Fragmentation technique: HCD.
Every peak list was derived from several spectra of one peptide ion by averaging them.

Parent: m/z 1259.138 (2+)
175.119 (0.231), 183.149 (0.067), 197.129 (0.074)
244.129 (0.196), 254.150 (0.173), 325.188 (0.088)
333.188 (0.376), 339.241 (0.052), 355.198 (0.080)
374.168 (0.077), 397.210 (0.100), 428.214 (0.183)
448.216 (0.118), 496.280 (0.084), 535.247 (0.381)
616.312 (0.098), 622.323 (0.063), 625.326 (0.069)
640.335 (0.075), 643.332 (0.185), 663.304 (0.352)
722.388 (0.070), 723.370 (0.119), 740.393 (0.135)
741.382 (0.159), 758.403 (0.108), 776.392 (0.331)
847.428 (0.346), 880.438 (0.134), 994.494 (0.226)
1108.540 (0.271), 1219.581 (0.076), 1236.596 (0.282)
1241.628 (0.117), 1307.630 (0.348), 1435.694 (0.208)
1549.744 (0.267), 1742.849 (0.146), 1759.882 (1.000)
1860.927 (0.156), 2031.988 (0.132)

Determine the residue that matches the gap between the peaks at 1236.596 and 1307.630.
Taking the difference yields 71.034, in agreement with alanine (A), residue mass 71.037.

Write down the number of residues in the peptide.
Residue count: 24.

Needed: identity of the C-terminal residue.
That is arginine (R).

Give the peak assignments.
ion	m/z
y1	175.119
y3	333.188
y4	448.216
y5	535.247
y6	663.304
y7	776.392
y8	847.428
y9	994.494
y10	1108.540
y11	1236.596
y12	1307.630
y13	1435.694
y14	1549.744
y16	1759.882
y16++	880.438
y17	1860.927
y19	2031.988
b8	758.403
y11-NH3	1219.581
y16-NH3	1742.849
b3-H2O	254.150
b7-NH3	640.335
b8-H2O	740.393
b8-NH3	741.382
internal PLN	325.188
internal TGNT	374.168

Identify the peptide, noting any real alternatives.
#1 LGTLTGNTPLNQAQNFALQSDSAR (prob. 0.99)